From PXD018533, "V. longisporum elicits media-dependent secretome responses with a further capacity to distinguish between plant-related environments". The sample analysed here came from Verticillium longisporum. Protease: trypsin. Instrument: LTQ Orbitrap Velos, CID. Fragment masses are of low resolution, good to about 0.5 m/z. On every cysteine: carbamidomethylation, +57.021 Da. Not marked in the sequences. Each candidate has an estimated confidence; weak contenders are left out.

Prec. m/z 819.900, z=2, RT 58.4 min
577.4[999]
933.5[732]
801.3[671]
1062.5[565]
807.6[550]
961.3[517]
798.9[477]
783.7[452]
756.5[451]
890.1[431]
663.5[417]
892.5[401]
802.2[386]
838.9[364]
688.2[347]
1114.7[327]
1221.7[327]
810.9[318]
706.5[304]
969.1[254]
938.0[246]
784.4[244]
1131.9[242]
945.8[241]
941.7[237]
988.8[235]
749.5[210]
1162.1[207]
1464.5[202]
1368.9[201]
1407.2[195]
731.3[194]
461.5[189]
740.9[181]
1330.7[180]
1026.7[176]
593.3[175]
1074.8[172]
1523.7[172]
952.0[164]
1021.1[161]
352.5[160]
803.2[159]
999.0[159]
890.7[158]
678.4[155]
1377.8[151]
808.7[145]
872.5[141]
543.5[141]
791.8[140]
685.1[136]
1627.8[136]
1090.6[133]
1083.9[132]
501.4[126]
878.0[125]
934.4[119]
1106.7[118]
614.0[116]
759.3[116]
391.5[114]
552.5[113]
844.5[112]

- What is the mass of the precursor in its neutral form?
  The calculation (m/z − 1.00728) × 2 returns 1637.785 Da.

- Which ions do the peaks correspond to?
  577.4,y4
706.5,y5 +E
961.3,y8 +AAL
1074.8,y9 +L
1221.7,y10 +M(ox)
1368.9,y11 +F
685.1,y11++
678.4,b7
749.5,b8 +A
933.5,b10 +AL
1062.5,b11 +E
1377.8,b13 +WE
872.5,y7-H2O
731.3,b8-H2O
810.9,precursor-H2O++
934.4,b10 isotope

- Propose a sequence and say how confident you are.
  GGGVFM(ox)LAALEWESR, probability 0.99

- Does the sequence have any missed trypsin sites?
  No site was missed.

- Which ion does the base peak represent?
  That peak, m/z 577.4, is y4: the last 4 residues (WESR), charge 1+.

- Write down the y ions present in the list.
  y4, y5, y8, y9, y10 and y11.